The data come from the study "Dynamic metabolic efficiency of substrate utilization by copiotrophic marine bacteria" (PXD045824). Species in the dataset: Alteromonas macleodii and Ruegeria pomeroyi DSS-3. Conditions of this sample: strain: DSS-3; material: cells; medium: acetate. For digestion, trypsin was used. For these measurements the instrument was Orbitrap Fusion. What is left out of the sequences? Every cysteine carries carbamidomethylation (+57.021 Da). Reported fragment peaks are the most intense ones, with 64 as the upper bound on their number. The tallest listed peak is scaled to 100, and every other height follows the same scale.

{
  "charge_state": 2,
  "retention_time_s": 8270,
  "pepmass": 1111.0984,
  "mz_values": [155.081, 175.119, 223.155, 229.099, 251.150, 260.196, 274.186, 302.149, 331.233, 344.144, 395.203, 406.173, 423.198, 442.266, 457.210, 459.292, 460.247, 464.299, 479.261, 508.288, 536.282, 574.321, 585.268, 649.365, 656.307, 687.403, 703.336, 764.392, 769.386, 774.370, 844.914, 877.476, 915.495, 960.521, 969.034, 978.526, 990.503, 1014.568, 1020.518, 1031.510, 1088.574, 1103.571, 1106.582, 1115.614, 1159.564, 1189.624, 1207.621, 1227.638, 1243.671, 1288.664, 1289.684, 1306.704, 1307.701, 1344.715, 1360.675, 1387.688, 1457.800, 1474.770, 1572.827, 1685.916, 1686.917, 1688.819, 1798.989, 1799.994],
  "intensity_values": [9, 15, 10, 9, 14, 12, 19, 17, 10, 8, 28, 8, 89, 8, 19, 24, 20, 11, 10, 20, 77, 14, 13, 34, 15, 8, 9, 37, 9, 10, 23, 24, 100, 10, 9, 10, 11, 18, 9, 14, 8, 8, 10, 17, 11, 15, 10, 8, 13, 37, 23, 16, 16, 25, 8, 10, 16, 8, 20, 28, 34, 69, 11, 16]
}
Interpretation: N(+0.98)GIHILDLTQTVPMLDQALK
P(correct): 0.80
Alternative assignments: none
Interpreted peaks: int IH-CO = 223.155, int PM = 229.099, int IH = 251.150, y2 = 260.196, y3 = 331.233, a4 = 395.203, b4-NH3 = 406.173, b4 = 423.198, y4-NH3 = 442.266, int PMLD = 457.210, y4 = 459.292, int HILD = 479.261, a5 = 508.288, b5 = 536.282, y5 = 574.321, int PMLDQ = 585.268, b6 = 649.365, int PMLDQA = 656.307, y6 = 687.403, b7 = 764.392, b8 = 877.476, y8 = 915.495, b9-H2O = 960.521, b9 = 978.526, y9 = 1014.568, b10-H2O = 1088.574, b10 = 1106.582, y10 = 1115.614, b11-H2O = 1189.624, b11 = 1207.621, y11 = 1243.671, b12 = 1306.704, b12 iso1 = 1307.701, y12 = 1344.715, y13 = 1457.800, y14 = 1572.827, y15 = 1685.916, y15 iso1 = 1686.917, y16 = 1798.989, y16 iso1 = 1799.994